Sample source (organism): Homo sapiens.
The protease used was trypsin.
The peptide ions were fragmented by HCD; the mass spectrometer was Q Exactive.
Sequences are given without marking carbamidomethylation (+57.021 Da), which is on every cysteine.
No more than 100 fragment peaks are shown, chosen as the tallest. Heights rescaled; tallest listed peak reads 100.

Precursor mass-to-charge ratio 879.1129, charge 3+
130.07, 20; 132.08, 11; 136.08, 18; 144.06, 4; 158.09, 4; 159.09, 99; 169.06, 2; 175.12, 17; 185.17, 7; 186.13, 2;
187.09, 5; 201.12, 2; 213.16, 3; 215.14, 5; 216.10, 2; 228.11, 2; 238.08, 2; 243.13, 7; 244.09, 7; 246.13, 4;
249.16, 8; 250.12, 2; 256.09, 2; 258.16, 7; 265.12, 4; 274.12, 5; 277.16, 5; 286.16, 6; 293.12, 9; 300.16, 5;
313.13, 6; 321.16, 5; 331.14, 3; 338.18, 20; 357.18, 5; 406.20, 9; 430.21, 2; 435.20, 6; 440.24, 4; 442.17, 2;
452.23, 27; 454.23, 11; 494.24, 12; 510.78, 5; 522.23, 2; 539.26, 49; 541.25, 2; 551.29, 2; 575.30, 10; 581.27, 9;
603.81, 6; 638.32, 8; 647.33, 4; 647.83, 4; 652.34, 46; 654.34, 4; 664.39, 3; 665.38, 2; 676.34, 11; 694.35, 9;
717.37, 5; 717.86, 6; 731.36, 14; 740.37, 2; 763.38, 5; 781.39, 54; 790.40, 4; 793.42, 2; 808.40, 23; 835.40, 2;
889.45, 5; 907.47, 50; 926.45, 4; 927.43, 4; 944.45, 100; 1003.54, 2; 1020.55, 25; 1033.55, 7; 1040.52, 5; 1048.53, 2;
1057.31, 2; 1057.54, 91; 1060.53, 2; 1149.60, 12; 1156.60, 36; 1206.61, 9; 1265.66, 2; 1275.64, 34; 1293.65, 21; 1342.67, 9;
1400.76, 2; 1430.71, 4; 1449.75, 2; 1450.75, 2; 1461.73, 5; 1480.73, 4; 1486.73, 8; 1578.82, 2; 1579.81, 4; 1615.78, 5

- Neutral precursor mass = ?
  It comes to 2634.317 Da, via (m/z − 1.00728) × 3.

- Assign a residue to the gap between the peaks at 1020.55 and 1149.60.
  The separation is 129.05, consistent with glutamate (E) at residue mass 129.04.

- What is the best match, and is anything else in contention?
  #1 NEIHSLNVLEGSWVLYELSNYR (confidence 0.99)

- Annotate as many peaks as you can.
  136.08 immonium Y; 158.09 y1-NH3; 159.09 immonium W; 175.12 y1; 185.17 int VL-CO; 201.12 int SL; 213.16 int VL; 215.14 int EI-CO; 216.10 a2; 243.13 int EI; 244.09 b2; 246.13 int SW-CO; 249.16 int LY-CO; 258.16 int WV-CO; 265.12 int YE-CO; 274.12 int SW; 277.16 int LY; 286.16 int WV; 293.12 int YE; 300.16 int LEG; 313.13 int GSW-H2O; 321.16 y2-NH3; 331.14 int GSW; 338.18 y2; 357.18 b3; 406.20 int LYE; 430.21 int GSWV; 435.20 y3-NH3; 452.23 y3; 454.23 b8++; 494.24 b4; 510.78 b9++; 522.23 y4-NH3; 539.26 y4; 575.30 b10++; 581.27 b5; 603.81 b11++; 638.32 b12-H2O++; 647.33 b12++; 647.83 b12++ iso1; 652.34 y5; 676.34 b6-H2O; 694.35 b6; 731.36 b13-H2O++; 740.37 b13++; 763.38 y6-H2O; 781.39 y6; 790.40 b7-H2O; 808.40 b7; 889.45 b8-H2O; 907.47 b8; 926.45 y7-H2O; 927.43 y7-NH3; 944.45 y7; 1020.55 b9; 1040.52 y8-NH3; 1057.54 y8; 1149.60 b10; 1156.60 y9; 1206.61 b11; 1265.66 a12; 1275.64 b12-H2O; 1293.65 b12; 1342.67 y10; 1461.73 b13-H2O; 1486.73 y12; 1615.78 y13

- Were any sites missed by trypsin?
  There are none.